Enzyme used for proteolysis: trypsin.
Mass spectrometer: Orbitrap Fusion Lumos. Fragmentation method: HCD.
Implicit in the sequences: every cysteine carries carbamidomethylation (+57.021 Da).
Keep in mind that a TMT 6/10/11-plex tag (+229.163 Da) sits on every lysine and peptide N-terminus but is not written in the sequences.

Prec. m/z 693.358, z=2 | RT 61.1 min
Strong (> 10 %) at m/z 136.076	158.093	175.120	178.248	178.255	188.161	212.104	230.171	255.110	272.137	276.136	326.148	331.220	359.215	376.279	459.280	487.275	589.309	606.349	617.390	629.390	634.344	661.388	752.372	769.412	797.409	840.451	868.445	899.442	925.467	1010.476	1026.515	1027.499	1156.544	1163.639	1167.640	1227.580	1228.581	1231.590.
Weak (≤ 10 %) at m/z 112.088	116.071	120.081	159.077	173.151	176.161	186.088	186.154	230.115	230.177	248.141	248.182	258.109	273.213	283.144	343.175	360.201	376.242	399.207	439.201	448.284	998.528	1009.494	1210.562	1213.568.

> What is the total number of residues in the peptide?
Residue count: 10.

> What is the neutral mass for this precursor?
It comes to 1384.701 Da, via (m/z − 1.00728) × 2.

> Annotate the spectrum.
175.120,y1 +R
360.201,y3 +AN
589.309,y6 +AGT
752.372,y7 +Y
899.442,y8 +F
1027.499,y9 +Q
359.215,b1 +E
487.275,b2 +Q
634.344,b3 +F
797.409,b4 +Y
868.445,b5 +A
925.467,b6 +G
1026.515,b7 +T
158.093,y1-NH3
272.137,y2-NH3
343.175,y3-NH3
1010.476,y9-NH3
1009.494,b7-NH3
331.220,a1
459.280,a2
606.349,a3
769.412,a4
840.451,a5
159.077,internal-GT
186.088,internal-AN
212.104,internal-AGT-H2O
230.115,internal-AGT
248.141,internal-QF-CO
276.136,internal-QF
439.201,internal-QFY
112.088,imm(R-NH3)
120.081,imm(F)
136.076,imm(Y)
230.171,cleaved tag

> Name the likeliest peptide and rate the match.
{"EQFYAGTANR": "99%"}

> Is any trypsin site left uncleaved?
Missed sites: 0.

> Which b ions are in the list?
b1, b2, b3, b4, b5, b6 and b7.

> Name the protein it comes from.
tRNA-dihydrouridine synthase (Dhaf_0161, B8FZE6), residues 174 to 183.

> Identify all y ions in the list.
y1, y3, y6, y7, y8 and y9.